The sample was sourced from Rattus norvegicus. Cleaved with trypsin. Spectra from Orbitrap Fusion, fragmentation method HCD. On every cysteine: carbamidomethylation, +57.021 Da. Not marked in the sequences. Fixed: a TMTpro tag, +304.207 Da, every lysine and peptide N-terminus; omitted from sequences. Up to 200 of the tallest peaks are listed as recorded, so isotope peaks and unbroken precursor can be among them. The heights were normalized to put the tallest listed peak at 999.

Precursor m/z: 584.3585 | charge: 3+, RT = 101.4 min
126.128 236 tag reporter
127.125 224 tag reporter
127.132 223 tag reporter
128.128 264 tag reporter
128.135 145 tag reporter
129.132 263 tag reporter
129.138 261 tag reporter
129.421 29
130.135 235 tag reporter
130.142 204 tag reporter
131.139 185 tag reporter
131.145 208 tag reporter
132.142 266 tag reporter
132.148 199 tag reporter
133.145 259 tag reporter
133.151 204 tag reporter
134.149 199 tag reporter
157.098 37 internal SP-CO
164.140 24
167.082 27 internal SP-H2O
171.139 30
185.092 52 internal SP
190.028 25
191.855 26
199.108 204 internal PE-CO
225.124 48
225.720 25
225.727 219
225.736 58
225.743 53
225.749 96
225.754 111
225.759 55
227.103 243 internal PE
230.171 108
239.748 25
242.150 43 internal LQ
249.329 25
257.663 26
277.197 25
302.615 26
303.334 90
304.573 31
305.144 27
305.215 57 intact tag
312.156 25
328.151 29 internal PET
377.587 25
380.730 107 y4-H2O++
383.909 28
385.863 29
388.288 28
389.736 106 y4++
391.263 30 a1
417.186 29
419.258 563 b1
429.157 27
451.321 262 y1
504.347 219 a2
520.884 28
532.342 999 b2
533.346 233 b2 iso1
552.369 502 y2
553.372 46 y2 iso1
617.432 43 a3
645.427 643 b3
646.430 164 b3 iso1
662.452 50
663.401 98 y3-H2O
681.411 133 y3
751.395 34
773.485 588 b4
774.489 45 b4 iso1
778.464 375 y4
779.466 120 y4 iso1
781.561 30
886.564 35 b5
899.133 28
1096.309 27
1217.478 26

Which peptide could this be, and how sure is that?
1. NLLQLSPETK - 99%

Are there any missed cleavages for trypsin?
The peptide contains none.

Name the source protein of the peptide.
Ubiquitin conjugation factor E4 A (Ube4a, Q6P7A2), residues 387 to 396.

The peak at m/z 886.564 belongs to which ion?
What appears at m/z 886.564 is b5, namely the first 5 residues (NLLQL), charge 1+.

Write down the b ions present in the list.
b1, b2, b3, b4 and b5.